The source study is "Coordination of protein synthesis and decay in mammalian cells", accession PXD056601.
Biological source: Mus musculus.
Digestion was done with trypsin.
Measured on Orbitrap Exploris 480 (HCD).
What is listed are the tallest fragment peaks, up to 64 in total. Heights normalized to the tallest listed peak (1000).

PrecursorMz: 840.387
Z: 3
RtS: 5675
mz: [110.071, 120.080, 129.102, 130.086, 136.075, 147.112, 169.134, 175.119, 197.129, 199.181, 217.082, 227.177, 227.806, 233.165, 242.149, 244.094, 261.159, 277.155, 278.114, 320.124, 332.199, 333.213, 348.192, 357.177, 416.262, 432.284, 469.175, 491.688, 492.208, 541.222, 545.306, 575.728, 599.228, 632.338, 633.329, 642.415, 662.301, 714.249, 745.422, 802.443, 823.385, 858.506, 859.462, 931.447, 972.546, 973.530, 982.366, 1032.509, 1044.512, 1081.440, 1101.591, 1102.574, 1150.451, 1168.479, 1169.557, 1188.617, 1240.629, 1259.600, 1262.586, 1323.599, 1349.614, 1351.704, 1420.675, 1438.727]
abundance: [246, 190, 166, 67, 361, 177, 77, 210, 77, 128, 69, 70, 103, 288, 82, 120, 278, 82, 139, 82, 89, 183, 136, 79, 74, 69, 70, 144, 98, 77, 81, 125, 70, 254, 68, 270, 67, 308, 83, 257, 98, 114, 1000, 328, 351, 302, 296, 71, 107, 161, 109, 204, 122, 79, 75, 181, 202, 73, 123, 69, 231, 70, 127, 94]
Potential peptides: {"NMSHEDPGNVSYSEIGGLSEQIR": "very high"}
Modified residues: none; Molecular formula: C104H163N31O40S; Monoisotopic mass: 2518.1394 Da; Cleavages seen: 15 of 22; Protein's organism: Mus musculus; Cleavage: one end was not made by the enzyme
Fragment ions:
imm H	110.071
imm Y	136.075
y(1)	175.119
int SE	217.082
int QI	242.149
int EIGG	357.177
y(3)	416.262
b(9)++	491.688
b(10)++	541.222
y(4)	545.306
b(11)-H2O++	575.728
b(5)	599.228
y(5)	632.338
b(6)	714.249
y(6)	745.422
y(7)	802.443
y(8)	859.462
y(9)	972.546
b(9)	982.366
b(10)	1081.440
y(10)	1101.591
b(11)-H2O	1150.451
b(11)	1168.479
y(11)	1188.617
y(12)	1351.704
y(13)	1438.727